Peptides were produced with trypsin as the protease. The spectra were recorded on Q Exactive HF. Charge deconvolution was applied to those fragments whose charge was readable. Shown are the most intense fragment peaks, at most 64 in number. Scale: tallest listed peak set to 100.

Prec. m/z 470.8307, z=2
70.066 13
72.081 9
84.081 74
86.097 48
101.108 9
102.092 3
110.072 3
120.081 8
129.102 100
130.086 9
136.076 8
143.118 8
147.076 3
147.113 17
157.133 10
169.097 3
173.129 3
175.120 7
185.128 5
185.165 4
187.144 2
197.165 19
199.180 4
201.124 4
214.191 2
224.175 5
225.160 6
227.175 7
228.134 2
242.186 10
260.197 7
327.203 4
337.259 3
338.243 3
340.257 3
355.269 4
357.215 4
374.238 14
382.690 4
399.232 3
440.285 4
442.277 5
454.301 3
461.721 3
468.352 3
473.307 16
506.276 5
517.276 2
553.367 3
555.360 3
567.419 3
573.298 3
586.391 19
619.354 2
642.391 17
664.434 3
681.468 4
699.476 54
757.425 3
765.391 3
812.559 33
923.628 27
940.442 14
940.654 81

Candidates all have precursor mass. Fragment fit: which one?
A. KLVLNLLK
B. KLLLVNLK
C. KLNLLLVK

Choice B, KLLLVNLK. Count of matched b and y ions: 6 for A, 12 for B and 4 for C.

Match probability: 99%
Assignments: 147.113 -> y1, 260.197 -> y2, 374.238 -> y3, 473.307 -> y4, 586.391 -> y5, 699.476 -> y6, 812.559 -> y7, 242.186 -> b2, 355.269 -> b3, 468.352 -> b4, 567.419 -> b5, 681.468 -> b6, 129.102 -> y1-H2O, 130.086 -> y1-NH3, 357.215 -> y3-NH3, 224.175 -> b2-H2O, 225.160 -> b2-NH3, 337.259 -> b3-H2O, 338.243 -> b3-NH3, 664.434 -> b6-NH3, 101.108 -> a1, 214.191 -> a2, 940.654 -> p, 327.203 -> int. LVN, 340.257 -> int. LLL, 440.285 -> int. LLVN, 72.081 -> imm(V), 84.081 -> imm(K-NH3), 86.097 -> imm(L/I)